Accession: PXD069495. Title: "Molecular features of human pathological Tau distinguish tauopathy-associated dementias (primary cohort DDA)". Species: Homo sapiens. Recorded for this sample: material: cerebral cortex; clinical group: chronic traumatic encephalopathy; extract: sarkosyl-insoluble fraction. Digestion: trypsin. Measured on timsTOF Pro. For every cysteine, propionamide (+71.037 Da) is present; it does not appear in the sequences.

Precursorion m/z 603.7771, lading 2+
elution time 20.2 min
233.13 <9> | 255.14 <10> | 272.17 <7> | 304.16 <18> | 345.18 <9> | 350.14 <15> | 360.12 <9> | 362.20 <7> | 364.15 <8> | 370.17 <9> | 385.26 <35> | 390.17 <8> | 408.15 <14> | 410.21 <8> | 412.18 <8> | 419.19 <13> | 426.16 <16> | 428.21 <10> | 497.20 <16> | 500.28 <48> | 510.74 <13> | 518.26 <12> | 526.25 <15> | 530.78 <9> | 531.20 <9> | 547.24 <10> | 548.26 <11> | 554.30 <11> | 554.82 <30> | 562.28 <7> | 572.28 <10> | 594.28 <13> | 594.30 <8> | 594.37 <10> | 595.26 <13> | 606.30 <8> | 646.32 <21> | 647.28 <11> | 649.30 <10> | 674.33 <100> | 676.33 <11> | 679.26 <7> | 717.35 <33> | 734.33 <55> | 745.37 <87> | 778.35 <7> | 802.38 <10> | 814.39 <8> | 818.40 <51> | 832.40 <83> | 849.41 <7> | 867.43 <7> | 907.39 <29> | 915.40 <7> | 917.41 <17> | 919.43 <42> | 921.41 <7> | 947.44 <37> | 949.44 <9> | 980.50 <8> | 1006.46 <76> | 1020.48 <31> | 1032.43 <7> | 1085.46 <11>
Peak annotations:
ion	m/z
y2 +PR	272.17
y3 +L	385.26
y4 +D	500.28
y5 +C	674.33
y6 +A	745.37
y7 +S	832.40
y8 +S	919.43
y9 +S	1006.46
b10	1032.43
y2-NH3	255.14
y7-H2O	814.39
precursor-NH3^2	595.26
Interpretation: EASSSACDLPR
Assignment confidence: confident, 99%
Calculated mass: 1205.5347 Da | Error: +4.1 ppm | Matched intensity: 41% | Backbone bonds with an ion: 9 of 10 | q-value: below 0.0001 | From protein: 2-aminoethanethiol dioxygenase (ADO, Q96SZ5) | Location: 233-243